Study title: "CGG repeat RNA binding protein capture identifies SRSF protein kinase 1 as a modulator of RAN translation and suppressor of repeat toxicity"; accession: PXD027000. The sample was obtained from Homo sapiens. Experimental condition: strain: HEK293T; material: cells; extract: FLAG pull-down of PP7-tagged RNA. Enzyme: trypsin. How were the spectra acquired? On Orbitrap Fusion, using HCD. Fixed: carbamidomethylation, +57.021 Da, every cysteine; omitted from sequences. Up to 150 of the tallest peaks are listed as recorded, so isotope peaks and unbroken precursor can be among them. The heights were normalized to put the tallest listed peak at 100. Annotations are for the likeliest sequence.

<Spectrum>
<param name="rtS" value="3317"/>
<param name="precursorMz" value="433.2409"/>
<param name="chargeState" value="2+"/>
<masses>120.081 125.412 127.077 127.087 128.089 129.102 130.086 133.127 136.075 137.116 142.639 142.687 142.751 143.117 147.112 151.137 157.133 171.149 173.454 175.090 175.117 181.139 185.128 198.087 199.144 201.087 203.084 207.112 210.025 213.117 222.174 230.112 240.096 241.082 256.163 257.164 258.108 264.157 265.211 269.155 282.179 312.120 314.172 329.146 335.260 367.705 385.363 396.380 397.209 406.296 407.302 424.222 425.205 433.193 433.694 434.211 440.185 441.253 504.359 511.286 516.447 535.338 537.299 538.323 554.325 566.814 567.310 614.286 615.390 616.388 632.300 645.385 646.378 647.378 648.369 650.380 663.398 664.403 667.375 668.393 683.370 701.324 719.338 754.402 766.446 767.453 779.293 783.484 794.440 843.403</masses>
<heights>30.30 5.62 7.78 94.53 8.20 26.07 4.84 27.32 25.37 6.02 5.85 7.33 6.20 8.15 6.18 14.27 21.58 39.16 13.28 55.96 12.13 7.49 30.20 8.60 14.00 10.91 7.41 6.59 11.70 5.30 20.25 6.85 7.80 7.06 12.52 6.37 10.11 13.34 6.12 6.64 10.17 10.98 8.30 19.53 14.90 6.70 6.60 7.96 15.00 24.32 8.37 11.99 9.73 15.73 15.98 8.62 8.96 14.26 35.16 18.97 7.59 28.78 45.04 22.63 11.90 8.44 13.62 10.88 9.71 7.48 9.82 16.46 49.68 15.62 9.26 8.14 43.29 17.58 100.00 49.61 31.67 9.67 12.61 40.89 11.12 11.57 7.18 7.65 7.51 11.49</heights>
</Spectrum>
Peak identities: 151.137: y1 +K[+4.0251], 222.174: y2 +A, 335.260: y3 +L, 406.296: y4 +A, 535.338: y5 +E, 663.398: y6 +Q, 794.440: y7 +M, 203.084: b2 +AM, 133.127: y1-18, 645.385: y6-18, 646.378: y6-17, 175.090: a2, 407.302: y4 iso1, 647.378: y6-17 iso1, 664.403: y6 iso1
Peptide call: AMQEALAK[+4.0251] - secure
Chemical formula: C36H60[2H]4N10O12S
Calculated mass: 864.4677 Da
Precursor error: -0.5 ppm
Explained intensity: 23%
Cleavages seen: 7 of 7
Protein's organism: Homo sapiens
Measured neutral mass: 864.467 Da
Stretches of unproven order: none